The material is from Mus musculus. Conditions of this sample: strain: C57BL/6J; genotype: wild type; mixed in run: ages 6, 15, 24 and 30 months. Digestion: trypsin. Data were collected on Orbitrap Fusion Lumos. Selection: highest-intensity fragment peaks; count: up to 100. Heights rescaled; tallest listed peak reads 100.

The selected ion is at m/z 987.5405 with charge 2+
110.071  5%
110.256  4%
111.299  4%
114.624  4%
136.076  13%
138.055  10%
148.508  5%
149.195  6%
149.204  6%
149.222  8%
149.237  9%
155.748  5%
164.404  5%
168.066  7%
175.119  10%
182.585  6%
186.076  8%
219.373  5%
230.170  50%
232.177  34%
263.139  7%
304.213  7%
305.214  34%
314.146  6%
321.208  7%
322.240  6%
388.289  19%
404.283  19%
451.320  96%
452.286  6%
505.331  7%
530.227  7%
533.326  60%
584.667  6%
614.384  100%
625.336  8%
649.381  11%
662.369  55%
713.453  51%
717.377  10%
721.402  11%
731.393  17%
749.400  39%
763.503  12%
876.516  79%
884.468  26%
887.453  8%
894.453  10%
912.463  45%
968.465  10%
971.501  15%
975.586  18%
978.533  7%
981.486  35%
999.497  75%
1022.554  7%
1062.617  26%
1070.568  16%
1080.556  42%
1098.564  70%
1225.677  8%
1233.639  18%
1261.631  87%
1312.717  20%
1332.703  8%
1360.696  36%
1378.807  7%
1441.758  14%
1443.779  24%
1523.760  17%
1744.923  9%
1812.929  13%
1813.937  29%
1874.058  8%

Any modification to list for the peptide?
Yes, it bears a TMTpro tag on the N-terminus, succinylation on K1 and a TMTpro tag on K10.

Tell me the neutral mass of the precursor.
Computed: 1973.066 Da. Method: (m/z − 1.00728) × 2.

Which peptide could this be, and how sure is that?
(+304.21)-K(+100.02)ESYSVYVYK(+304.21)
Confidence in the match: high

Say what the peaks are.
136.076  immonium Y
263.139  int(VY)
305.214  intact tag
451.320  y1+
505.331  a1+
533.326  b1+
614.384  y2+
662.369  b2+
713.453  y3+
721.402  a3+
731.393  b3-H2O+
749.400  b3+
876.516  y4+
884.468  a4+
894.453  b4-H2O+
912.463  b4+
971.501  a5+
975.586  y5+
978.533  prec-H2O++
981.486  b5-H2O+
999.497  b5+
1062.617  y6+
1070.568  a6+
1080.556  b6-H2O+
1098.564  b6+
1225.677  y7+
1233.639  a7+
1261.631  b7+
1312.717  y8+
1332.703  a8+
1360.696  b8+
1441.758  y9+
1523.760  b9+

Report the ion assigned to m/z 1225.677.
Identity of m/z 1225.677: y7+ - the last 7 residues (YSVYVYK), charge 1+.

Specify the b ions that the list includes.
b1, b2, b3, b4, b5, b6, b7, b8 and b9.

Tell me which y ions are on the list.
y1, y2, y3, y4, y5, y6, y7, y8 and y9.

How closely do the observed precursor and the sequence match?
Referenced to the computed m/z of 987.5394, the error is +1.1 ppm.